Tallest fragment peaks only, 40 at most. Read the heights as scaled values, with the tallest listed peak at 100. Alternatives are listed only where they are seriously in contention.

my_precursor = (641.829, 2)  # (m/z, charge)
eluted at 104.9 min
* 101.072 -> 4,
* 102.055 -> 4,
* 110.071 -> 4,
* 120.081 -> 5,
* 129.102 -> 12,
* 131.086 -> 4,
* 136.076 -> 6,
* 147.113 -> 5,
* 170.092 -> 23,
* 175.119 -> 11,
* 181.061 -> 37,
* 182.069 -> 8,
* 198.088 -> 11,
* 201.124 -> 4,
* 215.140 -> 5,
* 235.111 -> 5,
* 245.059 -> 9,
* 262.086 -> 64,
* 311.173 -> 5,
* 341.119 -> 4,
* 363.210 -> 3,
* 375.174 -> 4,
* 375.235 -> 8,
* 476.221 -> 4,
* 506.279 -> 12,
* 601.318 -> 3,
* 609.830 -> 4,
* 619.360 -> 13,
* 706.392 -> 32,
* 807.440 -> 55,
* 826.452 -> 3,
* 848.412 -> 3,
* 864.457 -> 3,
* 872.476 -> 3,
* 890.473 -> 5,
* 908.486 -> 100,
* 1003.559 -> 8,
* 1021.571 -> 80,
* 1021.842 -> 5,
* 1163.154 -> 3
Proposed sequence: NM[+15.9949]LTTSLMSIR (near certain, 99%)
Monoisotopic mass: 1281.6421 Da; Explained intensity: 74%; Cleavages seen: 8 of 10; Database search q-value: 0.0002
Annotated peaks:
175.119 y1
198.088 b2-CH4SO
201.124 SL internal
215.140 LT internal
245.059 b2-NH3
262.086 b2
311.173 b3-CH4SO
375.174 b3
375.235 y3
476.221 b4
506.279 y4
609.830 precursor-CH4SO²⁺
619.360 y5
706.392 y6
807.440 y7
890.473 y8-H2O
908.486 y8
1003.559 y9-H2O
1021.571 y9

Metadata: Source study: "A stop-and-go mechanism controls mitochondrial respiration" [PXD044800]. Source species: Saccharomyces cerevisiae. The sample: material: mitochondria. enzyme=trypsin. Which instrument? Orbitrap Exploris 480.